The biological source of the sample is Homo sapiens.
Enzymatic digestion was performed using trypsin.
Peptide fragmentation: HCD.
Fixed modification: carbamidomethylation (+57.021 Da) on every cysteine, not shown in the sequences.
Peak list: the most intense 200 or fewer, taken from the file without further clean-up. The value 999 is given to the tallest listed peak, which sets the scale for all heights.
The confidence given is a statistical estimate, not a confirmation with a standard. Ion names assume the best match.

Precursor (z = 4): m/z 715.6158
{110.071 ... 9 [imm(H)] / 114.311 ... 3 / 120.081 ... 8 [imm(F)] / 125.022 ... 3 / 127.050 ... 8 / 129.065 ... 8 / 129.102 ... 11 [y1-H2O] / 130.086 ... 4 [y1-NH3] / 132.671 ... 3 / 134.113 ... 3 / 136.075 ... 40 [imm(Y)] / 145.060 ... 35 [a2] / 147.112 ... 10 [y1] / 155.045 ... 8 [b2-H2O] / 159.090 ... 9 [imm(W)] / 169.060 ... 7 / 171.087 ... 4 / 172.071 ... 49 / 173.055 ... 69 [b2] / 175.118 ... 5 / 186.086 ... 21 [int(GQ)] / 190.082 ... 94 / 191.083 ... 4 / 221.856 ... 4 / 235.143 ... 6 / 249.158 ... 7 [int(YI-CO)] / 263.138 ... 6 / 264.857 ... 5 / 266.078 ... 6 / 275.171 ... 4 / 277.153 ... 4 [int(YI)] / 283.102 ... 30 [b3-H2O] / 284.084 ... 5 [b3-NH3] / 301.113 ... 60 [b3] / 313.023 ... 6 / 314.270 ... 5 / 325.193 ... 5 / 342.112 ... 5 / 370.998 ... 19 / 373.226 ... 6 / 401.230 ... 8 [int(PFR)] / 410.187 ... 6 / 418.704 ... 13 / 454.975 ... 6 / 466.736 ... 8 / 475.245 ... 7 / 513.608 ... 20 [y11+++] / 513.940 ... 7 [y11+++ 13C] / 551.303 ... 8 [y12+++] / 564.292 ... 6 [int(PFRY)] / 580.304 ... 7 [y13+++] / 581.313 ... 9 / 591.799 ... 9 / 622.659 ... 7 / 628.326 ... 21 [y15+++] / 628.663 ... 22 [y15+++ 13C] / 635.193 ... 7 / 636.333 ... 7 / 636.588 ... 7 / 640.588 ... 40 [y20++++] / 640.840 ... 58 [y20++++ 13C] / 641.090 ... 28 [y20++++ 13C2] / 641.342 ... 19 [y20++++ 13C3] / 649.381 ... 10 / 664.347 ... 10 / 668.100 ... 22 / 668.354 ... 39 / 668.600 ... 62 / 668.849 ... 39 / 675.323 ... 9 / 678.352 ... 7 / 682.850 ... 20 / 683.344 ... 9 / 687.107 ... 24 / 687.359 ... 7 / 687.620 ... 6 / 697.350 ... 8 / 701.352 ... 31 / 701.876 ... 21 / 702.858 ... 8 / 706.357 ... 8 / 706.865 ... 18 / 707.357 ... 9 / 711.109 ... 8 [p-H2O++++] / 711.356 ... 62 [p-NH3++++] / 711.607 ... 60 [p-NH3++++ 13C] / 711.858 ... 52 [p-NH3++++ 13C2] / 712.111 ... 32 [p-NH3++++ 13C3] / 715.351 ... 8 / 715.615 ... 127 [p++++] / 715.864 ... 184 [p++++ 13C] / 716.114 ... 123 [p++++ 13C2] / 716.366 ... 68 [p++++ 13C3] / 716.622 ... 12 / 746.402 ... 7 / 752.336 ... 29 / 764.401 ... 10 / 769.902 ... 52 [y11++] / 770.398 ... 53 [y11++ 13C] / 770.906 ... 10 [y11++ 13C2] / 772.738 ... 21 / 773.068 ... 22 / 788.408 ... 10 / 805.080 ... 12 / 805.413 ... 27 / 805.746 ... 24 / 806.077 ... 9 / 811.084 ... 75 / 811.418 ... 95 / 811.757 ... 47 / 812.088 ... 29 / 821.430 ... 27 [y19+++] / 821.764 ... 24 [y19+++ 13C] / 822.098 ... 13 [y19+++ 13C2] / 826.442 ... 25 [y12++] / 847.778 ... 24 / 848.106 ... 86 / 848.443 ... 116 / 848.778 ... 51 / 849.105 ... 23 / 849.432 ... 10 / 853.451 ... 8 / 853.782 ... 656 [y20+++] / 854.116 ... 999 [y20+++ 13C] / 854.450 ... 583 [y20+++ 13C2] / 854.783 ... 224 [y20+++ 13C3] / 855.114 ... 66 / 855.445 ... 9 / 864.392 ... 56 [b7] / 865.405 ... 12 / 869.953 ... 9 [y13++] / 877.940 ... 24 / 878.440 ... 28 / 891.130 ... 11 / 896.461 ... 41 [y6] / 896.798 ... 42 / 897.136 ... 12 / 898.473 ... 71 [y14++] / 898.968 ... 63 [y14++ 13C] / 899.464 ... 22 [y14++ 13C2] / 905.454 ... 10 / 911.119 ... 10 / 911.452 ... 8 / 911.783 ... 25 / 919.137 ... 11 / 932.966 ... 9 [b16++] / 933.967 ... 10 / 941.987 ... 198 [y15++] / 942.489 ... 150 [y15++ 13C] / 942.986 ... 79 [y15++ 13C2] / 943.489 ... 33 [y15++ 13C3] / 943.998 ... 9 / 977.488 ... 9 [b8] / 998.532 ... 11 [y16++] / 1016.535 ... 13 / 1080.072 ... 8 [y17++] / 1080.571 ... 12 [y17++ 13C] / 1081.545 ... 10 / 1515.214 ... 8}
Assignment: DGQPFRYISGSIHYSRVPRFYWK
Match confidence: 99%
PTMs: none | Mass error: -2.2 ppm | Share of listed intensity explained: 73% | Residues whose order the peaks leave open: D1-G2, F5-R6, H13-R16, P18-W22